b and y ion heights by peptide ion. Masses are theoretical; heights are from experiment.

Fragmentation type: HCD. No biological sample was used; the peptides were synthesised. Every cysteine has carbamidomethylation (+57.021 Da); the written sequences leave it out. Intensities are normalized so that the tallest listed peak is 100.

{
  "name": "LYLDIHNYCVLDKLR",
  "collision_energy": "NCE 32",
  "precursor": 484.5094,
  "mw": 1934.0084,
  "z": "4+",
  "ions": [[1317.673, 3.6, "y10"], [1180.614, 21.2, "y9"], [1066.571, 20.6, "y8"], [903.508, 26.0, "y7"], [829.938, 19.5, "y13++"], [773.396, 83.6, "y12++"], [743.477, 29.9, "y6"], [715.882, 27.5, "y11++"], [659.340, 80.1, "y10++"], [644.409, 100.0, "y5"], [607.982, 10.9, "y14+++"], [590.811, 28.8, "y9++"], [553.628, 62.4, "y13+++"], [533.789, 12.3, "y8++"], [531.325, 86.6, "y4"], [515.933, 26.2, "y12+++"], [505.266, 3.1, "b4"], [477.591, 30.6, "y11+++"], [452.258, 7.6, "y7++"], [439.896, 39.6, "y10+++"], [416.298, 57.0, "y3"], [372.242, 4.6, "y6++"], [322.708, 19.2, "y5++"], [288.203, 13.9, "y2"], [277.155, 38.0, "b2"], [266.166, 5.3, "y4++"], [208.653, 7.9, "y3++"], [175.119, 26.4, "y1"]]
}

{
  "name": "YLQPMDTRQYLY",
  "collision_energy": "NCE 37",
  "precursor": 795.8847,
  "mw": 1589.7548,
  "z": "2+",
  "ions": [[1314.615, 8.3, "y10"], [1296.604, 4.0, "b10"], [1186.556, 100.0, "y9"], [1089.503, 12.6, "y8"], [1005.482, 5.8, "b8"], [958.463, 10.7, "y7"], [843.436, 70.6, "y6"], [742.388, 3.8, "y5"], [648.806, 13.7, "b10++"], [567.274, 2.6, "b9++"], [405.213, 6.7, "b3"], [295.165, 4.5, "y2"], [277.155, 21.1, "b2"], [182.081, 10.1, "y1"]]
}

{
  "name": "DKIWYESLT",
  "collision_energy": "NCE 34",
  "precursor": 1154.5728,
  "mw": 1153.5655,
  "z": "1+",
  "ions": [[1039.546, 1.6, "y8"], [1035.515, 9.5, "b8"], [922.430, 14.2, "b7"], [835.398, 22.0, "b6"], [798.367, 4.3, "y6"], [706.356, 33.9, "b5"], [543.293, 53.5, "b4"], [449.224, 5.7, "y4"], [357.213, 100.0, "b3"], [320.182, 0.6, "y3"], [244.129, 81.1, "b2"], [233.150, 5.7, "y2"], [120.066, 2.2, "y1"]]
}

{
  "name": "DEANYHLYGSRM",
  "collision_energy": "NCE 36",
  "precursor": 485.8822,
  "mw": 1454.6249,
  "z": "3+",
  "ions": [[1026.483, 3.6, "y8"], [863.419, 29.8, "y7"], [726.360, 76.6, "y6"], [613.276, 100.0, "y5"], [606.285, 81.2, "y10++"], [570.766, 23.7, "y9++"], [513.745, 25.0, "y8++"], [450.213, 62.5, "y4"], [432.213, 78.2, "y7++"], [393.191, 6.8, "y3"], [316.114, 3.8, "b3"], [306.159, 5.0, "y2"], [245.077, 76.4, "b2"], [150.058, 85.6, "y1"]]
}

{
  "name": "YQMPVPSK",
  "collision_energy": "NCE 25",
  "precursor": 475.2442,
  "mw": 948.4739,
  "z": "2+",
  "ions": [[786.418, 7.2, "y7"], [716.344, 0.3, "b6"], [658.359, 100.0, "y6"], [619.291, 3.4, "b5"], [527.319, 60.4, "y5"], [520.222, 0.8, "b4"], [430.266, 3.4, "y4"], [423.170, 12.0, "b3"], [393.713, 3.0, "y7++"], [331.198, 59.5, "y3"], [329.683, 1.5, "y6++"], [292.129, 93.1, "b2"], [264.163, 1.3, "y5++"], [234.145, 2.6, "y2"], [147.113, 2.5, "y1"]]
}

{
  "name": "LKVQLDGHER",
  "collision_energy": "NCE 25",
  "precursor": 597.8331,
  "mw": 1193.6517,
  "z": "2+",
  "ions": [[1020.547, 5.9, "b9"], [953.480, 100.0, "y8"], [891.505, 2.7, "b8"], [854.411, 53.6, "y7"], [726.353, 30.3, "y6"], [697.424, 13.5, "b6"], [613.269, 25.6, "y5"], [582.397, 7.0, "b5"], [541.291, 39.9, "y9++"], [498.242, 27.8, "y4"], [477.244, 26.5, "y8++"], [469.313, 6.5, "b4"], [441.220, 2.9, "y3"], [427.709, 2.0, "y7++"], [341.255, 20.7, "b3"], [304.162, 3.8, "y2"], [242.186, 44.3, "b2"], [175.119, 11.8, "y1"]]
}

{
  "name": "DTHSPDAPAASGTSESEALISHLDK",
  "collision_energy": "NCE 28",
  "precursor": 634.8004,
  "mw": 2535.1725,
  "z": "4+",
  "ions": [[1328.669, 4.3, "y12"], [1241.637, 3.9, "y11"], [1112.595, 14.8, "y10"], [1025.563, 8.1, "y9"], [963.417, 6.5, "b10"], [906.952, 11.8, "y18++"], [896.520, 18.1, "y8"], [892.380, 25.9, "b9"], [858.426, 25.1, "y17++"], [825.483, 17.0, "y7"], [822.907, 42.6, "y16++"], [821.342, 1.4, "b8"], [787.389, 57.9, "y15++"], [743.873, 41.5, "y14++"], [724.290, 100.0, "b7"], [715.362, 13.7, "y13++"], [712.399, 31.1, "y6"], [664.838, 19.7, "y12++"], [653.253, 18.6, "b6"], [628.650, 3.0, "y19+++"], [621.322, 6.4, "y11++"], [604.971, 48.8, "y18+++"], [599.315, 57.5, "y5"], [556.801, 7.4, "y10++"], [538.226, 3.5, "b5"], [525.728, 5.3, "b11++"], [525.262, 1.6, "y15+++"], [513.285, 3.9, "y9++"], [512.283, 10.5, "y4"], [482.212, 21.3, "b10++"], [477.244, 1.2, "y13+++"], [448.764, 4.9, "y8++"], [446.693, 45.3, "b9++"], [441.173, 31.0, "b4"], [413.245, 2.5, "y7++"], [411.175, 82.1, "b8++"], [375.224, 7.7, "y3"], [362.648, 9.5, "b7++"], [356.703, 2.9, "y6++"], [354.141, 9.7, "b3"], [327.130, 3.2, "b6++"], [300.161, 1.7, "y5++"], [262.140, 8.7, "y2"], [217.082, 5.8, "b2"], [147.113, 6.9, "y1"]]
}

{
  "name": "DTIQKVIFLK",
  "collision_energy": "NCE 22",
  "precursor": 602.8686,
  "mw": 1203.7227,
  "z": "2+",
  "ions": [[1058.625, 28.4, "b9"], [945.540, 25.5, "b8"], [875.571, 40.6, "y7"], [798.472, 25.9, "b7"], [747.513, 33.5, "y6"], [685.388, 17.7, "b6"], [619.418, 30.0, "y5"], [586.320, 6.3, "b5"], [545.355, 100.0, "y9++"], [529.816, 4.8, "b9++"], [520.349, 23.4, "y4"], [494.831, 64.4, "y8++"], [473.274, 11.0, "b8++"], [458.225, 12.2, "b4"], [438.289, 11.7, "y7++"], [407.265, 34.2, "y3"], [330.166, 11.3, "b3"], [260.197, 25.5, "y2"], [217.082, 19.2, "b2"], [147.113, 50.1, "y1"]]
}